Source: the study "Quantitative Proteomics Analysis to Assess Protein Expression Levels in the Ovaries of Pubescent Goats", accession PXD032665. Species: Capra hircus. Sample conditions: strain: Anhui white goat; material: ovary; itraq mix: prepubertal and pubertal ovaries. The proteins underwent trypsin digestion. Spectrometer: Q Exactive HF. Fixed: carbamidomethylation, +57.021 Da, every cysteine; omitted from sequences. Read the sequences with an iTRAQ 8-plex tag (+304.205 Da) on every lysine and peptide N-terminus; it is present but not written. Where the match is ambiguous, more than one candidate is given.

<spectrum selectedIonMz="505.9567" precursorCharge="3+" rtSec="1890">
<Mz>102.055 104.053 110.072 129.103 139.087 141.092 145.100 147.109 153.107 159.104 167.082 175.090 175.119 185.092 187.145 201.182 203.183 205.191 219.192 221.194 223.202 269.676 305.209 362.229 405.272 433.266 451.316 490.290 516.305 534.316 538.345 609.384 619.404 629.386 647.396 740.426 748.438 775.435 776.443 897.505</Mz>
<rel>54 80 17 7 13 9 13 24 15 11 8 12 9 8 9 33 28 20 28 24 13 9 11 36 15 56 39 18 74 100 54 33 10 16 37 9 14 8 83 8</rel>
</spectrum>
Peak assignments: 451.316 y1 +K | 538.345 y2 +S | 269.676 y2 2+ | 609.384 y3 +A | 740.426 y4 +M | 362.229 b1 +G | 433.266 b2 +A | 534.316 b3 +T | 647.396 b4 +I | 776.443 b5 +E | 516.305 b3-H2O | 629.386 b4-H2O | 405.272 a2 | 619.404 a4 | 102.055 imm. E | 104.053 imm. M | 305.209 tag ion
Rank 1: GATIEMASK (0.99)
Mods: only the fixed ones; Formula: C51[13C]14H114N16[15N]2O20S; Error: -6.9 ppm; Matched intensity: 67%; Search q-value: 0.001; Precursor neutral mass: 1514.848 Da; Order not fixed by the main ion series: none